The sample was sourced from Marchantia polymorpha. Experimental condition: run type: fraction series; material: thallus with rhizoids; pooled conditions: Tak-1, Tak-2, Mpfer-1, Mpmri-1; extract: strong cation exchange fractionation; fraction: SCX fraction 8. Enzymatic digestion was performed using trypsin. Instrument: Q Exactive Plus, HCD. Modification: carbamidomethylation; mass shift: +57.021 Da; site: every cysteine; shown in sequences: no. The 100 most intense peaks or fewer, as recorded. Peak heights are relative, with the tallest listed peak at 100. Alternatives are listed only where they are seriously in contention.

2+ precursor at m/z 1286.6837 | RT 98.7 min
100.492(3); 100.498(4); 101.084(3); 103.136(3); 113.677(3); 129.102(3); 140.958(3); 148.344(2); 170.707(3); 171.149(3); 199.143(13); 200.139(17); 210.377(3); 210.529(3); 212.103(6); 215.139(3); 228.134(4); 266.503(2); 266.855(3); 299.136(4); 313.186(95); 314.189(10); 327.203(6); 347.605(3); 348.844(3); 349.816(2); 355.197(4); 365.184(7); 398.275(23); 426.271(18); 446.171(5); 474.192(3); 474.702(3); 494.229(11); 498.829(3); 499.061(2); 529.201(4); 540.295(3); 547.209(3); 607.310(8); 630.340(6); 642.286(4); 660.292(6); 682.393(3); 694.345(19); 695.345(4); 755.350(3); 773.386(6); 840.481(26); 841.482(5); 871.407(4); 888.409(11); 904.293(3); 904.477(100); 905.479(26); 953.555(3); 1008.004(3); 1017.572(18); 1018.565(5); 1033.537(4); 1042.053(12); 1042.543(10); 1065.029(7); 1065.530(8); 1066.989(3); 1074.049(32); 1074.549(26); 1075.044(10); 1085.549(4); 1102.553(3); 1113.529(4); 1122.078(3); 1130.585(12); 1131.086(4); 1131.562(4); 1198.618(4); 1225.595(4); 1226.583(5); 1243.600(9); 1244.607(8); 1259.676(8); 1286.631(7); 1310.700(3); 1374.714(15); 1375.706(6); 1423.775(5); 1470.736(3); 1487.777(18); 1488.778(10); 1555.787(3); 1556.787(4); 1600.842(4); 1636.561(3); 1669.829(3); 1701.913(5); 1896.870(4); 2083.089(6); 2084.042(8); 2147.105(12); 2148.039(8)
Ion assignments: 365.184 [y_3], 494.229 [y_4], 607.310 [y_5], 694.345 [y_6], 904.477 [y_8], 1017.572 [y_9], 1259.676 [y_11], 630.340 [y_11²⁺], 1374.714 [y_12], 1487.777 [y_13], 1701.913 [y_15], 2147.105 [y_19], 1074.049 [y_19²⁺], 1130.585 [y_20²⁺], 199.143 [b_2], 313.186 [b_3], 426.271 [b_4], 1085.549 [b_10], 1555.787 [b_14], 129.102 [y_1-H2O], 200.139 [y_2-H2O], 840.481 [y_8-CH4SO], 2083.089 [y_19-CH4SO], 1042.053 [y_19-CH4SO²⁺], 1065.029 [y_19-H2O²⁺], 1122.078 [y_20-NH3²⁺], 171.149 [a_2], 398.275 [a_4], 212.103 [int. PN], 215.139 [int. TI], 228.134 [int. NI], 299.136 [int. PNS], 327.203 [int. VNI], 446.171 [int. PNSM(ox)], 314.189 [b_3 isotope], 695.345 [y_6 isotope], 841.482 [y_8-CH4SO isotope], 905.479 [y_8 isotope], 1065.530 [y_19-H2O²⁺ isotope], 1074.549 [y_19²⁺ isotope], 1075.044 [y_19²⁺ 2nd isotope], 1131.086 [y_20²⁺ isotope], 1375.706 [y_12 isotope], 1488.778 [y_13 isotope], 1556.787 [b_14 isotope]
Shortlist: {"VVNIPNSM(ox)TILDELLPISIEM(ox)AK": "99%"}
Modified residues: oxidation on M8 and oxidation on M21
Explained intensity: 74%
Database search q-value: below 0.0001
Organism: Marchantia polymorpha
Order not fixed by the main ion series: P5-M8, T9-I10, E13-L14, P16-I17, M21-K23